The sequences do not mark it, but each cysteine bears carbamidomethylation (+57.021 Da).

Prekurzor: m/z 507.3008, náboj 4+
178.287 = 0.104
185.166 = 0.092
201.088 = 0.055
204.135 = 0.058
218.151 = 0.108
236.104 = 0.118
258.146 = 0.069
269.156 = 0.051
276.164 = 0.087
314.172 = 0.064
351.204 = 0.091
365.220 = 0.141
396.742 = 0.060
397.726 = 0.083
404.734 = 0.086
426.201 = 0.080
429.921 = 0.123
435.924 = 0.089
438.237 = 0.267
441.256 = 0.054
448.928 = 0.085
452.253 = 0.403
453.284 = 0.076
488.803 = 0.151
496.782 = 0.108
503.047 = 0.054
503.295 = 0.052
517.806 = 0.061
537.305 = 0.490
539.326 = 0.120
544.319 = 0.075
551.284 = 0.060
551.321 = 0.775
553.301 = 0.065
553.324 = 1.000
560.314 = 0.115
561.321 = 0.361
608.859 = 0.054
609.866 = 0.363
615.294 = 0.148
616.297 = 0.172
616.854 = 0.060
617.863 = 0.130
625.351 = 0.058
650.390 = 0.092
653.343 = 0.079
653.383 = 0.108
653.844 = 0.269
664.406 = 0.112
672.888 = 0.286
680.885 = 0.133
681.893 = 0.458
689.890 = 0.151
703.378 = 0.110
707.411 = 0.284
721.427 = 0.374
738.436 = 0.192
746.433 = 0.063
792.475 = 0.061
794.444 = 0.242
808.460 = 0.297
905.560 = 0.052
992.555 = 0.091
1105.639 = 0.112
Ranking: unassigned

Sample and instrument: Species sampled: Escherichia coli. Digested with trypsin. Peptides were fragmented with HCD and the spectra were recorded on Orbitrap Fusion Lumos.